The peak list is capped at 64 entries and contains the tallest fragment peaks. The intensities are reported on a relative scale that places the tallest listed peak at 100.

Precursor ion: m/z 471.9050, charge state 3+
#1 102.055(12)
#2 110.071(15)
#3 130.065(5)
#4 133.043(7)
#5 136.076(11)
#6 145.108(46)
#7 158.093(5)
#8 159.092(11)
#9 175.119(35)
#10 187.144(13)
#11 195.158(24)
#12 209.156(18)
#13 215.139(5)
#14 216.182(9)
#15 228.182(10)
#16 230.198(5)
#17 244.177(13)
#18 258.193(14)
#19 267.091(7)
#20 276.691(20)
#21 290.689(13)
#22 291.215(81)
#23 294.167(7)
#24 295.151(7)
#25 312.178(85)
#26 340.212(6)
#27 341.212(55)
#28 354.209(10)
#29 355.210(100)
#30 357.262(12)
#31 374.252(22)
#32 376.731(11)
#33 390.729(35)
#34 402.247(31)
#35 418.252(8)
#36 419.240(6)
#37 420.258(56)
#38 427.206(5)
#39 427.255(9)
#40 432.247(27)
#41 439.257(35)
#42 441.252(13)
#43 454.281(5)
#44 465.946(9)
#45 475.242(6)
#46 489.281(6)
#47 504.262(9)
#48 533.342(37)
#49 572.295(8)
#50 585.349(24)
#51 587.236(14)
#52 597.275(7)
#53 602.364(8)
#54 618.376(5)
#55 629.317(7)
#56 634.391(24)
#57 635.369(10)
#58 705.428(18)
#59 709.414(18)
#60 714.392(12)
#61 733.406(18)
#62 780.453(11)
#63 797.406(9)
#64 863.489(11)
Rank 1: [iTRAQ4plex]-IVNNEIC[Carbamidomethyl]N[Deamidated]HR
Match confidence: high
Other possibilities: -
Modifications: an iTRAQ 4-plex tag on the N-terminus, carbamidomethylation on C7 and deamidation on N8; Elemental formula: C55[13C]3H96N19[15N]O19S; Calculated monoisotopic mass: 1412.6952 Da; Precursor error: -1.5 ppm; Cleavages seen: 8 of 9; Protein's organism: Mus musculus; Observed mass: 1412.693 Da
Assigned peaks: immonium E 102.055; immonium H 110.071; immonium C(cam) 133.043; whole tag 145.108; y1-NH3 158.093; y1 175.119; a1 230.198; b1 258.193; y2-H2O 294.167; y2-NH3 295.151; y2 312.178; b2 357.262; y3 427.206; b3-NH3 454.281; b4 585.349; y4 587.236; b5 714.392

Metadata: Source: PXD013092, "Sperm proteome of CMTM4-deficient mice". The sample under study is from Mus musculus. Recorded for this sample: material: sperm; itraq mix: Cmtm4 knockout and wild type. Protein cleavage by trypsin. Acquisition was done on Q Exactive.